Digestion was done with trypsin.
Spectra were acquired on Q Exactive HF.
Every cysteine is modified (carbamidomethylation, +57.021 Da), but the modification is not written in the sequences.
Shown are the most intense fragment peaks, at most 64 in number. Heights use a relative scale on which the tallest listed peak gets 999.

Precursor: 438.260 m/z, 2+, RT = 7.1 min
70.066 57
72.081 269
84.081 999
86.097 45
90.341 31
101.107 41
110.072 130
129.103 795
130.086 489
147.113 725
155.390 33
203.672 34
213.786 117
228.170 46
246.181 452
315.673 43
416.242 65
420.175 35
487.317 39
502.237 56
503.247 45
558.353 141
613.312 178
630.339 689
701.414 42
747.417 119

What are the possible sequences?
KMRVDVK
Probability correct: 0.95
Other contenders: n/a

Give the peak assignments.
| m/z | ion |
|---|---|
| 72.081 | imm. V |
| 84.081 | imm. K-NH3 |
| 101.107 | a1 |
| 129.103 | y1-H2O |
| 130.086 | y1-NH3 |
| 147.113 | y1 |
| 228.170 | y2-H2O |
| 246.181 | y2 |
| 315.673 | b5^2+ |
| 416.242 | b3 |
| 613.312 | b5-NH3 |
| 630.339 | b5 |
| 747.417 | y6 |

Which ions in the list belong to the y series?
y1, y2 and y6.

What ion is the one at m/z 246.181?
The ion at m/z 246.181 is y2, corresponding to the last 2 residues (VK), charge 1+.

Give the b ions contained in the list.
b3 and b5.

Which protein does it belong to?
ATP synthase subunit alpha (atpA, A0A1I7NTI0, Hyphomicrobium facile), residues 126 to 132 (shared; other genes: 1).